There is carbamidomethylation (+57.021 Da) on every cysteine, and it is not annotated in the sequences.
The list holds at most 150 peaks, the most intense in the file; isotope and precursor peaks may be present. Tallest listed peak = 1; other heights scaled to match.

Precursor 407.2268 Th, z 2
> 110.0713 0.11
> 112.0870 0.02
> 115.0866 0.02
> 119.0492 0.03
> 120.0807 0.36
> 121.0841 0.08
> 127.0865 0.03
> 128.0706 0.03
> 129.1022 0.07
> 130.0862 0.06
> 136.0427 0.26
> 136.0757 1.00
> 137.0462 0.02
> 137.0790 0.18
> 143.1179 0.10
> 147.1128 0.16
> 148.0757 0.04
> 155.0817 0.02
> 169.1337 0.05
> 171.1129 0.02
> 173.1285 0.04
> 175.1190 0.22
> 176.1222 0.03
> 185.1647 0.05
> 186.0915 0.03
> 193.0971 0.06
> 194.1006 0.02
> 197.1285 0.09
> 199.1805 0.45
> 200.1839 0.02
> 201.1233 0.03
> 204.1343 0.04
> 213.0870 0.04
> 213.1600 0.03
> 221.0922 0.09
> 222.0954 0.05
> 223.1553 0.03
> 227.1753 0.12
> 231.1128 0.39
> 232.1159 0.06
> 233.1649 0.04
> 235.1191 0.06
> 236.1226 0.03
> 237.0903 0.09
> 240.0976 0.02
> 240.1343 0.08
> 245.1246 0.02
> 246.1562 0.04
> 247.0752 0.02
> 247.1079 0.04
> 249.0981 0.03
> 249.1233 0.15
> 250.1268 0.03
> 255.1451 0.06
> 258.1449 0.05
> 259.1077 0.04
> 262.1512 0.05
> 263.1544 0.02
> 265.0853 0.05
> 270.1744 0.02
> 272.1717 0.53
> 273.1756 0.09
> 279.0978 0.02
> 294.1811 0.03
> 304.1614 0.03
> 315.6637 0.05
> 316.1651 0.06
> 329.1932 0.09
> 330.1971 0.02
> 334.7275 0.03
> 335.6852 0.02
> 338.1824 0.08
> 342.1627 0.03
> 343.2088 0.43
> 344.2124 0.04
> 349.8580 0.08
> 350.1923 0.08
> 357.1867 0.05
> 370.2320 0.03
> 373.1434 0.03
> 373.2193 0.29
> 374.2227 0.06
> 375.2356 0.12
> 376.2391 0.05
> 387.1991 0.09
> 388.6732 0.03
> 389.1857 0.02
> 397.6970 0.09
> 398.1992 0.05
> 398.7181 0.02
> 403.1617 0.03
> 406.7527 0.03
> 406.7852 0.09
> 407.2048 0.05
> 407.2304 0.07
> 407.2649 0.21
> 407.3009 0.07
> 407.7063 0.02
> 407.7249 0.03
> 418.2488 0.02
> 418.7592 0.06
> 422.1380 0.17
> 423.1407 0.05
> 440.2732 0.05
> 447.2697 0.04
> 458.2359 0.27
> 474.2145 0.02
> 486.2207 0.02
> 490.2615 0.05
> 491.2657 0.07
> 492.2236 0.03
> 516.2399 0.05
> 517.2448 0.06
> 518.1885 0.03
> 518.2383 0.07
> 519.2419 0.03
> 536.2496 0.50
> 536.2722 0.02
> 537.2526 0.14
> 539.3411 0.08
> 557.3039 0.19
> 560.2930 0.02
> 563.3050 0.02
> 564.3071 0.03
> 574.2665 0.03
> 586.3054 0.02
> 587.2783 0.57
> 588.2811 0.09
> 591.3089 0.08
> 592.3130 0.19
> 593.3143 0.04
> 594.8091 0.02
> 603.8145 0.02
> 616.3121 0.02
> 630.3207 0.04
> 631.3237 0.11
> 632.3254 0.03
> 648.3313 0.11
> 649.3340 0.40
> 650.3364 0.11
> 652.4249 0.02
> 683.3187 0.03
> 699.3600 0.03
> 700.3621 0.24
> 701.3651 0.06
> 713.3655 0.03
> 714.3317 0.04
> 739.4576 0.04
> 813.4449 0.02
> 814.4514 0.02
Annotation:
175.1190 → y1
246.1562 → y2
343.2088 → y3
458.2359 → y4
587.2783 → y5
700.3621 → y6
227.1753 → b2
199.1805 → a2
398.7181 → precursor-17^2
813.4449 → precursor
112.0870 → imm R-17
176.1222 → y1+i
200.1839 → a2+i
344.2124 → y3+i
588.2811 → y5+i
701.3651 → y6+i
814.4514 → precursor+i
Candidate peptides:
1. IIEDPAR	99%
Molecular formula: C35H60N10O12
Precursor error: -0.2 ppm
Explained intensity: 20%
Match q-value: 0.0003
Protein: Echinoderm microtubule-associated protein-like 2 (EML2, O95834)
Location: 416-422
Taxon: Homo sapiens
Measured neutral mass: 812.439 Da
Order not shown by the fragments: none
Likely also present: YGTDLSR [z=2] - b2 221.0922, y2 262.1512, y3 375.2356, y4 490.2615, y5 591.3089, y6 648.3313

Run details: Sample organism: Homo sapiens. Sample details: material: PBMC-derived macrophages; treatment: IFN-gamma; dose: 10 ng/mL; time: 48 h; medium: RPMI-1640 with 5% human serum and M-CSF. Digested with trypsin. Precursors were fragmented using HCD; instrument: Orbitrap Exploris 480.